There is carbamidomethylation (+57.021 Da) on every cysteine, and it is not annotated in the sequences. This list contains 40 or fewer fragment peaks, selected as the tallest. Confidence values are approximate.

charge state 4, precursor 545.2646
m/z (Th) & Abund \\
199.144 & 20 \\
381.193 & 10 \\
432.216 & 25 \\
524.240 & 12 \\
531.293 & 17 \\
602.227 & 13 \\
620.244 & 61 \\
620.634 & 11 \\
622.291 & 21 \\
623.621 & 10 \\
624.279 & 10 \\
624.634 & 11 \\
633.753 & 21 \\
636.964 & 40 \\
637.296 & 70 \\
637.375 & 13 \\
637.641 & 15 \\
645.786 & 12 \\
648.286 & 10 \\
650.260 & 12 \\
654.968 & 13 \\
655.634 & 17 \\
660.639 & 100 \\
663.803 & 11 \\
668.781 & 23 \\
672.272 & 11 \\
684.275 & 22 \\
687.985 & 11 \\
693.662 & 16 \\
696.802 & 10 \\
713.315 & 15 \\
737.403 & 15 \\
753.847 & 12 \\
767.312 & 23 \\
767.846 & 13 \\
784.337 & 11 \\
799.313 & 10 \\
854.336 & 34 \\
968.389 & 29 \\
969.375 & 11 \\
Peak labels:
432.216 → y4
531.293 → y5 +V
663.803 → y11^2+
199.144 → b2 +VV
Proposed sequence: VVAPTISSPVCQEQLVEAGR plus a calcium ion in place of two protons (+37.947 Da), site not determined
Assignment confidence: 40%
Neutral mass: 2177.029 Da

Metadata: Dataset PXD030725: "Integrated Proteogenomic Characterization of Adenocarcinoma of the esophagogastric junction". The sample was sourced from Homo sapiens. Conditions of this sample: material: esophagogastric junction tissue. Enzyme used for proteolysis: trypsin. Instrument of acquisition: autoflex.